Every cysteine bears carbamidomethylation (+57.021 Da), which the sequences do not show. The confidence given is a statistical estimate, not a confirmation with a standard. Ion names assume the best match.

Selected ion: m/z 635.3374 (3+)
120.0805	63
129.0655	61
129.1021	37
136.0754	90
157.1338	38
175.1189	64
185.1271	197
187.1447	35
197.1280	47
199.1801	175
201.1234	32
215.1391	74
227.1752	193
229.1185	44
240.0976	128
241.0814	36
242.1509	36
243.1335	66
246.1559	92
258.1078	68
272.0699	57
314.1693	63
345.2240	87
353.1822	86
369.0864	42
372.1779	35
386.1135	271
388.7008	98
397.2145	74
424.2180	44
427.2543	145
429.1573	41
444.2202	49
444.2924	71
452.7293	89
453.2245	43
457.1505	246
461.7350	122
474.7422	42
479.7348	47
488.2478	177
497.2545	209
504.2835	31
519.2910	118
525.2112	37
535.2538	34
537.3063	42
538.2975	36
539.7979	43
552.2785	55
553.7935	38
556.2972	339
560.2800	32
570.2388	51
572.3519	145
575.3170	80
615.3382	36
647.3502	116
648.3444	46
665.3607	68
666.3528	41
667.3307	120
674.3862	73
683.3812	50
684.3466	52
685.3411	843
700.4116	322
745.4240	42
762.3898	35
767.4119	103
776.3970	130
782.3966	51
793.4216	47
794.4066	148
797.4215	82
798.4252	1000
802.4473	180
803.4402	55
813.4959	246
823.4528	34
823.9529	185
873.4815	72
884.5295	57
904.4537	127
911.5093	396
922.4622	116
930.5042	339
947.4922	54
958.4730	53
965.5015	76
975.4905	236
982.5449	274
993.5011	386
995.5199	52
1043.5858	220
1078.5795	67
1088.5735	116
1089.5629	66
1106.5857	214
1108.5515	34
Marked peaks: {"y6": 798.4252, "y5": 685.3411, "y7": 911.5093, "b8": 993.5011, "y4": 556.2972, "y8": 982.5449, "b8-H2O": 975.4905, "b9": 1106.5857, "b8++": 497.2545, "y1": 185.1271, "internal-LL": 227.1752, "y13++": 823.9529, "b8-H2O++": 488.2478, "internal-LL-CO": 199.1801, "b6": 794.4066, "y3": 427.2543, "b6-H2O": 776.3970, "b2-H2O": 240.0976, "b7-H2O": 904.4537, "b7++": 461.7350, "y5-H2O": 667.3307, "b4-H2O": 519.2910, "b7": 922.4622, "b9-H2O": 1088.5735, "b5-H2O": 647.3502, "y12++": 767.4119, "b6-H2O++": 388.7008, "b7-H2O++": 452.7293, "b3-H2O": 353.1822, "a8": 965.5015, "internal-LE-CO": 215.1391, "b2": 258.1078, "b5": 665.3607, "internal-LE": 243.1335, "b9-NH3": 1089.5629, "y2": 314.1693, "internal-R(+10.01)QEQ": 552.2785, "internal-R(+10.01)QE": 424.2180, "b7-NH3++": 453.2245, "b4": 537.3063, "b11-NH3++": 666.3528, "b9++": 553.7935, "internal-QL": 242.1509, "b2-NH3": 241.0814, "internal-LEE": 372.1779}
Putative IDs:
1. EQLR(+10.01)QEQALLEEIER(+10.01) | high, 99%
Mods: a heavy SILAC label on R4 and a heavy SILAC label on R15
Formula: C67[13C]12H134N16[15N]8O29
Precursor error: -0.5 ppm
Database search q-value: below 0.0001
Source protein: Plectin (PLEC, Q15149)
Protein positions: 1383-1397
Protein's organism: Homo sapiens
Stretches of unproven order: E1-Q2

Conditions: The sample analysed here came from Homo sapiens. The study asks how the stress granule nucleator G3BP1 partitions mRNAs and proteins under arsenite-induced oxidative stress in prostate cancer PC-3 cells. For proteomics, APEX proximity labelling compared heavy SILAC cells expressing APEX-G3BP1 with light SILAC cells expressing empty APEX vector, with or without arsenite. Biotinylated proteins were pulled down with streptavidin and the light and heavy samples were mixed per run. Experimental condition: strain: PC-3; material: cells; extract: streptavidin pull-down of APEX-biotinylated proteins; silac mix: light empty-vector APEX control and heavy APEX-G3BP1. Digestion of the proteins employed trypsin. Acquisition details: instrument Orbitrap Fusion Lumos, fragmentation HCD.